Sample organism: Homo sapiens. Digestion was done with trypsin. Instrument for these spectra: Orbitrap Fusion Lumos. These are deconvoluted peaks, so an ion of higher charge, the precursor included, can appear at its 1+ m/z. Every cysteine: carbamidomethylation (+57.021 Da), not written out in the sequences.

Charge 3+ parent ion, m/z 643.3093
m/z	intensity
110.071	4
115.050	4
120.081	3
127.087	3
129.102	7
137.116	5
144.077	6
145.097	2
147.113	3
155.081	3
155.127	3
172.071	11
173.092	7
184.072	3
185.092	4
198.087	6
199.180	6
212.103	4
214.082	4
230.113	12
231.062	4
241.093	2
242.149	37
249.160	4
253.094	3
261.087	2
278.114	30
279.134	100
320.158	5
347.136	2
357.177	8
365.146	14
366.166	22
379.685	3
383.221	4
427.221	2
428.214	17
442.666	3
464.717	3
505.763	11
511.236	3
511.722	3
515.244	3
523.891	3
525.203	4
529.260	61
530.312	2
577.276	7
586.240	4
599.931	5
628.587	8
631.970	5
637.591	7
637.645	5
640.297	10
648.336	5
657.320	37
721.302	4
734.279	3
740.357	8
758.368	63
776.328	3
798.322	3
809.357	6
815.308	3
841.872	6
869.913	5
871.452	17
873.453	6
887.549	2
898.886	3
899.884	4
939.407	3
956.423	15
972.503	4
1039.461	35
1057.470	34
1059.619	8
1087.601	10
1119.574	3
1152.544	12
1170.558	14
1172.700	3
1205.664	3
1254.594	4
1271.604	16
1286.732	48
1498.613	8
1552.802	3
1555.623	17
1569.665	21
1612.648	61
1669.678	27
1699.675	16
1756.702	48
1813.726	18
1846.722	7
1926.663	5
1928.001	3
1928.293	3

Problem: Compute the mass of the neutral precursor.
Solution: The calculation (m/z − 1.00728) × 3 returns 1926.906 Da.

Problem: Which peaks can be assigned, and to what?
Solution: 110.071: H immonium; 120.081: F immonium; 145.097: a2; 155.081: b2-H2O; 173.092: b2; 242.149: y2; 320.158: y6-H2O^2+; 357.177: y3; 379.685: y7^2+; 427.221: y8-H2O^2+; 428.214: y4; 529.260: y5; 640.297: y6-NH3; 657.320: y6; 740.357: y7-H2O; 758.368: y7; 809.357: b7; 869.913: y15-NH3^2+; 871.452: y8; 939.407: b8-NH3; 956.423: b8; 972.503: y9; 1039.461: b9-H2O; 1057.470: b9; 1119.574: y10; 1152.544: b10-H2O; 1170.558: b10; 1271.604: b11

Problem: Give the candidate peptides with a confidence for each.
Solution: ATQQQHDFTLTQTADGR[Label:13C(6)15N(4)] (prob. 0.99)

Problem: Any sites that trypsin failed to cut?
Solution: The peptide contains none.

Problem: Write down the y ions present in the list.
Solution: y2, y3, y4, y5, y6, y7, y8, y9 and y10.

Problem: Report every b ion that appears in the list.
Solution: b2, b7, b8, b9, b10 and b11.